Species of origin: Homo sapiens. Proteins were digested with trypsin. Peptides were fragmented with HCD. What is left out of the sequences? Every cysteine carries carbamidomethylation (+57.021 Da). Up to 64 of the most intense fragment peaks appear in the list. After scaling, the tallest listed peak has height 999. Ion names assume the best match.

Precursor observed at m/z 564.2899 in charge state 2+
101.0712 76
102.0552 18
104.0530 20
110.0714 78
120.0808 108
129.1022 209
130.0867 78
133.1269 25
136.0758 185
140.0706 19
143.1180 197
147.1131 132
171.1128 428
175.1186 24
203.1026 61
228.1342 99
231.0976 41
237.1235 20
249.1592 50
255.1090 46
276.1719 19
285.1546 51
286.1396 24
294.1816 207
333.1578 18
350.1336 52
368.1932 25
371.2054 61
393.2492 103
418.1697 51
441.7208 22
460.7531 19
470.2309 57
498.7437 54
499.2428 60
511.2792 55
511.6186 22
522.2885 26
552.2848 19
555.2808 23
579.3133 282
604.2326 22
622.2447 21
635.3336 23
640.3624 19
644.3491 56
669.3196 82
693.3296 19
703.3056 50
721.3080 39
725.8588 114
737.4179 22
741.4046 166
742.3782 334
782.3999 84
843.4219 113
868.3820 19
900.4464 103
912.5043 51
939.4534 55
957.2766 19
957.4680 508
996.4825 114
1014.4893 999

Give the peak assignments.
immonium E 102.0552
immonium F 120.0808
y1-H2O 129.1022
y1-NH3 130.0867
immonium Y 136.0758
a2 143.1180
y1 147.1131
b2 171.1128
b3 228.1342
y2-H2O 276.1719
b4 285.1546
int(GEV) 286.1396
y2 294.1816
int(YGE) 350.1336
b5-H2O 368.1932
y3 393.2492
y8-H2O^2 441.7208
y9-H2O^2 470.2309
y10-H2O^2 498.7437
y10-H2O^2 13C 499.2428
y4 522.2885
precursor-H2O^2 555.2808
y5 579.3133
y6 742.3782
y7 843.4219
y8 900.4464
y9-H2O 939.4534
y9 957.4680
y10-H2O 996.4825
y10 1014.4893

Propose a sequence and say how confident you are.
LGGGTYGEVFK, probability 99%

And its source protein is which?
Mitogen-activated protein kinase kinase kinase kinase 1 (MAP4K1, Q92918), residues 23 to 33.

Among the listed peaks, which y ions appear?
y1, y2, y3, y4, y5, y6, y7, y8, y9 and y10.

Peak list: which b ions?
b2, b3 and b4.

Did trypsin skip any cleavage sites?
There are none.